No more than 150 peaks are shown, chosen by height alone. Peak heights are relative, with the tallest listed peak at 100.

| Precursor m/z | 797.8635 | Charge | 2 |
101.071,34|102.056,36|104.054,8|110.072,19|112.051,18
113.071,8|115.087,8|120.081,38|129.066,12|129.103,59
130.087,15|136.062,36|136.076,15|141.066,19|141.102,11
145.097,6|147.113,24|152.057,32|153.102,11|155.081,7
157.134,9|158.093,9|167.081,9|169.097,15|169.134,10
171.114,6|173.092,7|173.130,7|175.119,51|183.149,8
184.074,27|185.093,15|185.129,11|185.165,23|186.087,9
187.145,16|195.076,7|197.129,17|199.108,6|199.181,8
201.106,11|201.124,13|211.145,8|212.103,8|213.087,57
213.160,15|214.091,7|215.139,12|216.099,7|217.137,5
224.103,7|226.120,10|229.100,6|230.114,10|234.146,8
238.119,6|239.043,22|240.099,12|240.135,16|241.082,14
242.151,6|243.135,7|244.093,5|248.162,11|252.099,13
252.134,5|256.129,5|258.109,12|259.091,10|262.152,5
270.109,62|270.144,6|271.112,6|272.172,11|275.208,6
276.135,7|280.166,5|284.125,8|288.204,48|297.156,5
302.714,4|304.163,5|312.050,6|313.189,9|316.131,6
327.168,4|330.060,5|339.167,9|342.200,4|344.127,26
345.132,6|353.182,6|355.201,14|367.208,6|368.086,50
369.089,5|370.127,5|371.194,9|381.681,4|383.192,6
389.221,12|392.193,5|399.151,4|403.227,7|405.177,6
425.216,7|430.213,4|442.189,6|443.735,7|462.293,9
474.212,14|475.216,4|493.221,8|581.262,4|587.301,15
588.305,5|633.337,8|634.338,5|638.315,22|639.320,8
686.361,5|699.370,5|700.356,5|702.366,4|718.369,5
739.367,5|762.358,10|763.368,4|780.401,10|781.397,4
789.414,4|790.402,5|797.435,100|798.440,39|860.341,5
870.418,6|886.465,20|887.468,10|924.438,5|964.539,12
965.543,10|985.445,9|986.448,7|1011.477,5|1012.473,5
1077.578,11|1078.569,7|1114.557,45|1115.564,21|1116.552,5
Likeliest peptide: S(ph)AEIPMPASLDDIR (prob. 0.99)
PTMs: phosphorylation on S1 | Explained intensity: 24% | Backbone bonds with an ion: 9 of 13 | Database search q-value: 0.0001 | From protein: Eukaryotic translation initiation factor 3 subunit H (eif3h, Q7S9Y9) | Position in protein: 211-224 | Order not fixed by the main ion series: S1-A2, P5-M6, S9-D11
Ion assignments: 102.056 is Imm-E, 104.054 is Imm-M, 141.066 is b2-H3PO4, 158.093 is y1-NH3, 175.119 is y1, 238.119 is int PAS-H2O, 239.043 is b2, 256.129 is int PAS, 270.109 is b3-H3PO4, 271.112 is b3-H3PO4 isotope, 288.204 is y2, 368.086 is b3, 369.089 is b3 isotope, 383.192 is b4-H3PO4, 403.227 is y3, 443.735 is y8^2, 700.356 is y6-H2O, 718.369 is y6, 789.414 is y7, 886.465 is y8, 887.468 is y8 isotope, 1114.557 is y10, 1115.564 is y10 isotope

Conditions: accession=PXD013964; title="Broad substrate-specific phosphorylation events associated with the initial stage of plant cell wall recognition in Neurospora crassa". The sample derives from Neurospora crassa. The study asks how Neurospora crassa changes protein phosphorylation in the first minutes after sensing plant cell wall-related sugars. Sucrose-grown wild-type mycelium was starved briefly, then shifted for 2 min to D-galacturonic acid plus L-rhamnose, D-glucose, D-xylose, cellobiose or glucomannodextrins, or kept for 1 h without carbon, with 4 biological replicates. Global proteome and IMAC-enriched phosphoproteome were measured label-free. The sample: strain: FGSC 2489; genotype: wild type; medium: Vogel's salts, pre-grown on 2% sucrose; treatment: D-xylose; dose: 2 mM; time: 2 minute; extract: IMAC phosphopeptide enrichment. Protein digestion was performed with trypsin. For these measurements the instrument was Q Exactive.